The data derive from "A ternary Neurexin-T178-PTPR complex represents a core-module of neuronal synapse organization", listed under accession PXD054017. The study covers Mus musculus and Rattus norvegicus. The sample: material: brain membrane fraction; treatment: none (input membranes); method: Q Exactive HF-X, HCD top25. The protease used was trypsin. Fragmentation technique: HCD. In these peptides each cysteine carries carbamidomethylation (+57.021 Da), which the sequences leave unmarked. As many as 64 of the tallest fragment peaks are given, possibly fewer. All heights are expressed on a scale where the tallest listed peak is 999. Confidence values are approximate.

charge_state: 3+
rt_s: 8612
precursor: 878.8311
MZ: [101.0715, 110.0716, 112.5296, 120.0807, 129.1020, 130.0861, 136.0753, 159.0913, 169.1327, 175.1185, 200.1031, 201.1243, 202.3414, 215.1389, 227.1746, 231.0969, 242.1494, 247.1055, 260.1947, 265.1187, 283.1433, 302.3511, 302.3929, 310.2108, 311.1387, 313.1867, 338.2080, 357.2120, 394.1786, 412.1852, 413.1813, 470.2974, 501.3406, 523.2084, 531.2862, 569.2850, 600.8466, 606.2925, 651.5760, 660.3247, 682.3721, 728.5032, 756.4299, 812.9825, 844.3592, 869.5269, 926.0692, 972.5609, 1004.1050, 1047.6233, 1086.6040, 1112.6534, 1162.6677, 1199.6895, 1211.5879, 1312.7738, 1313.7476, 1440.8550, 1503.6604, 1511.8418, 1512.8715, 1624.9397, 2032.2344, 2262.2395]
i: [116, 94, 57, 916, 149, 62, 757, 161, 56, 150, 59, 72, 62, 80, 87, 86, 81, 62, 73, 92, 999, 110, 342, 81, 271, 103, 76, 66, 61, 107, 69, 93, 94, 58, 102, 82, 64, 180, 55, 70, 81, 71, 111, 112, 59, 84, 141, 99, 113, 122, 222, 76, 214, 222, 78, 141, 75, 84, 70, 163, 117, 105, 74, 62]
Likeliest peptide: FYTESGVLLLAQLLNEDKVLQLK, probability 0.99
Modified residues: none | Calculated mass: 2633.4680 Da | Precursor error: +1.3 ppm | Matched intensity: 70% | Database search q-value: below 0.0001 | Precursor neutral mass: 2633.471 Da | Order taken from the database: F1-Y2, G6-V7, E16-D17, K18-V19, L20-Q21, L22-K23
Peak annotations: 101.07 imm. Q, 120.08 imm. F, 129.10 y_1-H2O, 130.09 y_1-NH3, 136.08 imm. Y, 200.10 internal AQ, 227.17 internal LL, 231.10 internal TE, 242.15 internal QL, 247.11 internal YT-H2O, 260.19 y_2, 265.12 internal YT, 283.14 a_2, 311.14 b_2, 313.19 internal LAQ, 357.21 internal SGVL, 394.18 b_3-H2O, 412.19 b_3, 501.34 y_4, 523.21 b_4-H2O, 728.50 y_6, 756.43 y_13++, 812.98 y_14++, 869.53 y_15++, 926.07 y_16++, 972.56 y_8, 1004.11 y_18++, 1047.62 y_19++, 1086.60 y_9, 1162.67 y_21++, 1199.69 y_10, 1312.77 y_11, 1440.86 y_12, 1511.84 y_13, 1624.94 y_14